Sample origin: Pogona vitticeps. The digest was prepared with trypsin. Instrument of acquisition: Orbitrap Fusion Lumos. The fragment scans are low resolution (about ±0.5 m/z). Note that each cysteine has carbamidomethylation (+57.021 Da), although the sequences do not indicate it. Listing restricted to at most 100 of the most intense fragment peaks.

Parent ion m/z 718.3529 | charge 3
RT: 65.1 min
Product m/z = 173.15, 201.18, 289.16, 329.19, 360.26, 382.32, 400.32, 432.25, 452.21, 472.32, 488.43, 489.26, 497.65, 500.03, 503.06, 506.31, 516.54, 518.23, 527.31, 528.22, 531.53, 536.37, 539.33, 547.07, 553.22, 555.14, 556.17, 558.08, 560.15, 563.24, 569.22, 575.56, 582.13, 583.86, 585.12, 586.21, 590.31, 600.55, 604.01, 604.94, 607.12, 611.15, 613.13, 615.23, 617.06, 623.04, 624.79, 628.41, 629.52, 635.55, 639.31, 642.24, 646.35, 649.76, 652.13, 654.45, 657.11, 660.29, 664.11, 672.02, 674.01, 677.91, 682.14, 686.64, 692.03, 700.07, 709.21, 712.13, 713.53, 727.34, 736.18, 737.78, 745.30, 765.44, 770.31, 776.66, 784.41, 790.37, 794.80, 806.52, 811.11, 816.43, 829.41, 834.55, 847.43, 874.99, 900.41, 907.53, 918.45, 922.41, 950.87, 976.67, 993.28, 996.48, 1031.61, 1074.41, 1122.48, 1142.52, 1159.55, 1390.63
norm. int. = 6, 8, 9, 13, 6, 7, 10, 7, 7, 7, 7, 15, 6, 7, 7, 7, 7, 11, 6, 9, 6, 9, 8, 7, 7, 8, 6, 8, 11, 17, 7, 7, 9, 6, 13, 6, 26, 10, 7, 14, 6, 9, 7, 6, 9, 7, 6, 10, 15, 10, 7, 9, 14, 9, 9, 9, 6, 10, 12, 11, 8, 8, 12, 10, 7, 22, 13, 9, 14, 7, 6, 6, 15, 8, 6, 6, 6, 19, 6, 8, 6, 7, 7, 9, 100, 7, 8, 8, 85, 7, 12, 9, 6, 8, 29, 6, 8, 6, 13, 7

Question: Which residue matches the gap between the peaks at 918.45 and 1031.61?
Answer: gap=113.16; residue=leucine or isoleucine (L/I); residue mass=113.08

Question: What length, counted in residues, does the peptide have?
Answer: Length: 20 residues.

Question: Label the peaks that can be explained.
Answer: y3+ = 432.25, y4+ = 489.26, y5+ = 590.31, y6++ = 360.26, y7+ = 790.37, y8+ = 847.43, y9+ = 918.45, y10+ = 1031.61, y11+ = 1159.55, y12++ = 660.29, y13+ = 1390.63, b2+ = 201.18, b3+ = 329.19, b4+ = 400.32, b5+ = 563.24, b8+ = 834.55, b10+ = 1122.48, y4-NH3+ = 472.32, y8-H2O+ = 829.41, y9-H2O+ = 900.41, y11-NH3+ = 1142.52, b6-H2O+ = 646.35, b8-H2O+ = 816.43, a2+ = 173.15, y14++ or b7-H2O+ = 745.30

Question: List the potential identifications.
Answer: SLQAYTVACQLAGAETGAWR
Assignment confidence: very high, 99%